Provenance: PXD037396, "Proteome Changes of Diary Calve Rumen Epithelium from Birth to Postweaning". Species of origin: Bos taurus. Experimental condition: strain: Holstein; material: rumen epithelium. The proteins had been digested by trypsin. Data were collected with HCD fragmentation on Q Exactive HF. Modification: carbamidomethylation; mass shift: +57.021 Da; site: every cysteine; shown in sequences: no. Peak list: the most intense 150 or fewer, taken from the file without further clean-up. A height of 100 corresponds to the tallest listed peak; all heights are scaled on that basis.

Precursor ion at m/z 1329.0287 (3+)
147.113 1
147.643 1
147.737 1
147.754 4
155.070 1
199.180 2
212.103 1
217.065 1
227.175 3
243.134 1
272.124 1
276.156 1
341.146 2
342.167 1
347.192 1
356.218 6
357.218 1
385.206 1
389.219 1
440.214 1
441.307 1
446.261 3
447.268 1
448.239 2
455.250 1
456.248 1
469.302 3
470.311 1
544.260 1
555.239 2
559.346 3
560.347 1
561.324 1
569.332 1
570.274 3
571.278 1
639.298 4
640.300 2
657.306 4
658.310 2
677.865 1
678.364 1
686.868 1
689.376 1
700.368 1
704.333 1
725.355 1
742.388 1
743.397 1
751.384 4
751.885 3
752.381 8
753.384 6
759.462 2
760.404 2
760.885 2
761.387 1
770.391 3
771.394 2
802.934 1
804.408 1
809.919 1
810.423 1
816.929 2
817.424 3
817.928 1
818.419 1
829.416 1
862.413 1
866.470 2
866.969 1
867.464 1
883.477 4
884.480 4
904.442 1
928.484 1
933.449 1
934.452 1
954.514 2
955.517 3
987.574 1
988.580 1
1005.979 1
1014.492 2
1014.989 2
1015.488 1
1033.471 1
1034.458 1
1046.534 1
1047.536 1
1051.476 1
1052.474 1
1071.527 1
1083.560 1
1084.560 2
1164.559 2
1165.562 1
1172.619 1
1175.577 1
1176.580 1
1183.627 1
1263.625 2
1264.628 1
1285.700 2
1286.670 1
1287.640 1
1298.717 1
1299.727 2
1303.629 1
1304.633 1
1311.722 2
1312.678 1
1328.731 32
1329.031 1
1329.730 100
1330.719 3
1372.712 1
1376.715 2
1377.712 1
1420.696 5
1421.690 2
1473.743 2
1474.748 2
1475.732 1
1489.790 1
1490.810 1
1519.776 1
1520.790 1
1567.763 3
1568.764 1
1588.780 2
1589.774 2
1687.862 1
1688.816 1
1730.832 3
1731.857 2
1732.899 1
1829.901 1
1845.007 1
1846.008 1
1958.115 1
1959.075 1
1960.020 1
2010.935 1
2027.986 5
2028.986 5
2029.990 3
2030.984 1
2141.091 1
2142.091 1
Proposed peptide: ILEIPYKGEELSM[Oxidation]LVLLPNEVDGLQELEDQLTAEK
Estimated confidence: secure, 99%
Competing matches: n/a
PTMs: oxidation on M13; Elemental formula: C177H290N40O61S; Theoretical neutral mass: 3984.0541 Da; Intensity explained: 25%; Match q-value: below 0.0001; Order not shown by the fragments: P5-E10, P18-V21, G23-L24
Annotation: b3 at 356.218; y18 isotope at 2028.986; y18 at 2027.986; b13-H2O++ at 751.384; b2 at 227.175; b13-H2O++ isotope at 751.885; b4 at 469.302; b14++ isotope at 817.424; y18 2nd isotope at 2029.990; y13 at 1473.743; y18++ isotope at 1014.989; y18++ at 1014.492; y14 isotope at 1589.774; b14++ at 816.929; a2 at 199.180; PNE internal at 341.146; y14 at 1588.780; y13 isotope at 1474.748; b11 at 1285.700; y4 at 448.239; b15++ at 866.470; PNEVD internal at 555.239; y11 at 1303.629; y10 at 1175.577; b3 isotope at 357.218; y8 at 933.449; y6 at 689.376; y7 at 804.408; p+++ at 1329.031; y9 at 1046.534; PNEV internal at 440.214; b15++ isotope at 866.969; b12-H2O++ at 677.865; a4 at 441.307; y3 at 347.192; b12-H2O++ isotope at 678.364; y5 at 561.324; b13 at 1519.776; b10 at 1172.619; y10 isotope at 1176.580; y18++ 2nd isotope at 1015.488; b14++ 2nd isotope at 817.928; y11 isotope at 1304.633; b17 at 1958.115; y18-NH3 at 2010.935; b12++ at 686.868; y8 isotope at 934.452; b16 at 1845.007; PYK internal at 389.219; b16 isotope at 1846.008; y9 isotope at 1047.536; y1 at 147.113; y2 at 276.156; y18 3rd isotope at 2030.984; b13 isotope at 1520.790; b15++ 2nd isotope at 867.464; y18-NH3++ at 1005.979
Probably mixed in: DVGILAMEVYFPAQYVDQTELEK (2+), giving b3 at 272.124; b4 at 385.206; b6 at 569.332; b7 at 700.368; b8 at 829.416; y7 at 862.413; b9 at 928.484; y12 at 1420.696; y13 at 1567.763; y14 at 1730.832; y15 at 1829.901